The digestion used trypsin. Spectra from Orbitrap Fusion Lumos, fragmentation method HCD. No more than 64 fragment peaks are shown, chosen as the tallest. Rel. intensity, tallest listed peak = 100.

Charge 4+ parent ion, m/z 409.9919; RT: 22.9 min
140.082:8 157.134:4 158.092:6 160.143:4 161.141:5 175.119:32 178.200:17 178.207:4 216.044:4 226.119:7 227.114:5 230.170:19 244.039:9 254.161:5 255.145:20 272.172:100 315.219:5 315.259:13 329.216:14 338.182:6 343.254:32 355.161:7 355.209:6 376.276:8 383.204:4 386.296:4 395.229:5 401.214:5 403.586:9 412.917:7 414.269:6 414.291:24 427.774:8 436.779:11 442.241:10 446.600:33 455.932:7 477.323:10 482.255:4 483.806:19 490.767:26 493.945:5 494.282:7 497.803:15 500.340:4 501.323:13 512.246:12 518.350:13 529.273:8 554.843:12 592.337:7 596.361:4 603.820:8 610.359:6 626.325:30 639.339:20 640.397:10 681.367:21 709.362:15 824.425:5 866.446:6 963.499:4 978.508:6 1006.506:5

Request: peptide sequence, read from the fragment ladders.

Precursor: m/z 409.9919; charge: 4+; neutral mass: 1635.938 Da.

y series from the C-terminal end, starting value H2O + H+ (19.018):
y1 175.119: +156.101 = R
y2 272.172: +97.053 = P
y3 401.214: +129.042 = E
y4 529.273: +128.059 = Q
y5 626.325: +97.052 = P
Remaining mass between the last y ion and MH+: 1010.62 = a gap, left open

b series, N-terminal end first, starting from the mass of a proton (1.007):
b1 343.254: +342.247 = L/I with the terminal +229.16
b2 414.291: +71.037 = A
b3 501.323: +87.032 = S

b 501.323 plus y 626.325 differs from the neutral mass plus two protons by 510.31 = a gap, left open

Putting the steps together: (tmt)-LAS<510.31>PQEPR. This is not a full sequence. Any L could be I.

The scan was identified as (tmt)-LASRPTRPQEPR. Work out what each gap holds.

- RPTR: calculated 510.303, observed 510.31
Calculated mass 1635.937 Da; observed 1635.938 Da.

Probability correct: 99%
Assignments: 158.092 y1-17, 175.119 y1, 226.119 PQ internal, 230.170 tag ion, 254.161 y2-18, 255.145 y2-17, 272.172 y2, 315.259 a1, 329.216 b4^2, 343.254 b1, 355.161 PQE internal, 355.209 RPT internal, 383.204 y3-18, 386.296 a2, 401.214 y3, 412.917 b9^3, 414.291 b2, 442.241 y7^2, 455.932 b10^3, 482.255 y8-17^2, 490.767 y8^2, 497.803 b7-17^2, 501.323 b3, 512.246 y4-17, 529.273 y4, 554.843 b8^2, 603.820 y10-17^2, 610.359 b9-17^2, 626.325 y5, 639.339 y11-17^2, 640.397 b4-17, 709.362 PTRPQE internal, 866.446 y7-17, 963.499 y8-17